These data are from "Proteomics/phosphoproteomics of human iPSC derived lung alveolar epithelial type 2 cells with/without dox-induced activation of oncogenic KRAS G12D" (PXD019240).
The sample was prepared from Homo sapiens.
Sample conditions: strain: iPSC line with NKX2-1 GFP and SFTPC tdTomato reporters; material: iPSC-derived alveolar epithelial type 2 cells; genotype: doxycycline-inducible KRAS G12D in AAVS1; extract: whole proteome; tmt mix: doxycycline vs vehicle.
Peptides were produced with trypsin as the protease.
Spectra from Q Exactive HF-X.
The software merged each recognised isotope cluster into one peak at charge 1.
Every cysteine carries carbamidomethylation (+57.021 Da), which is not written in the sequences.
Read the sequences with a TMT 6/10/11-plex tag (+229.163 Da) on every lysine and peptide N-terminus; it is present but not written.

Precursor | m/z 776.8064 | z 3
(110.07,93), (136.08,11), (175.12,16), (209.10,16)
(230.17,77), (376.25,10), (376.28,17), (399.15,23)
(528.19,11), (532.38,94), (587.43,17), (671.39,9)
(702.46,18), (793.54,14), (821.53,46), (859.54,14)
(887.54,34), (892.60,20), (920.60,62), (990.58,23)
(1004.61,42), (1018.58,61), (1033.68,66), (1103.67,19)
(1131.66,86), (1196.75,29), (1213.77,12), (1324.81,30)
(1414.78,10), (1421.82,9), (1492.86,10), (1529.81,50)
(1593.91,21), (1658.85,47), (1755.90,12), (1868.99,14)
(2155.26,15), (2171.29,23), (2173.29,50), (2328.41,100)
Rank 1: KYAVLYQPLFDKR (0.99)
Modifications: only the fixed ones; Formula: C103[13C]12H181N22[15N]3O25; Precursor mass error: -0.0 ppm; Intensity explained: 47%; Bond coverage: 8 of 12; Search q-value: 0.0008; Protein: Nucleosome assembly protein 1-like 1 (NAP1L1, P55209); Protein positions: 105-117; Taxon: Homo sapiens; Stretches of unproven order: Y2-A3, P8-D11
Fragment matches:
| m/z | ion |
|---|---|
| 136.08 | Y immonium |
| 175.12 | y1 |
| 230.17 | tag ion |
| 532.38 | y2 |
| 587.43 | b1 |
| 793.54 | a3 |
| 821.53 | b3 |
| 892.60 | a4 |
| 920.60 | b4 |
| 1004.61 | y6 |
| 1033.68 | b5 |
| 1196.75 | b6 |
| 1324.81 | b7 |
| 2328.41 | precursor |